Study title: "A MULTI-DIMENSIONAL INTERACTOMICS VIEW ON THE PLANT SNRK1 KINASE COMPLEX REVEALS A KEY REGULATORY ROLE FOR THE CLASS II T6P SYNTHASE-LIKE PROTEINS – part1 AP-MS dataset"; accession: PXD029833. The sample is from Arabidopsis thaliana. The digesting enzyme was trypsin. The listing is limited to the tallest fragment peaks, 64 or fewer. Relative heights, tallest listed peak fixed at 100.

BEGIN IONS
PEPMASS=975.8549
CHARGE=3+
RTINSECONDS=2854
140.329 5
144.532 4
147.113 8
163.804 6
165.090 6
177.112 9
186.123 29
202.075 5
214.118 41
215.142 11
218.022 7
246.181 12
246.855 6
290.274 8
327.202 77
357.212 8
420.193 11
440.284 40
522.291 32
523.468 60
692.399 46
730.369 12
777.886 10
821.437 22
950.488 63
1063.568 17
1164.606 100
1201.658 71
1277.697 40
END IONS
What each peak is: 1164.606 y10; 327.202 b3; 950.488 y8; 692.399 y6; 214.118 b2; 440.284 b4; 1277.697 y11; 522.291 y4; 186.123 a2; 821.437 y7; 1063.568 y9; 246.181 y2; 147.113 y1; 357.212 y3-H2O
Match: NVLIFDLGGGTFDVSLLTIEEGIFEVK
Posterior probability: 0.90
Elemental formula: C136H213N29O42 | Theoretical neutral mass: 2924.5423 Da | Intensity explained: 70% | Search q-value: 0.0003 | Precursor neutral mass: 2924.543 Da | Stretches of unproven order: N1-V2, F5-L16, G22-I23, F24-E25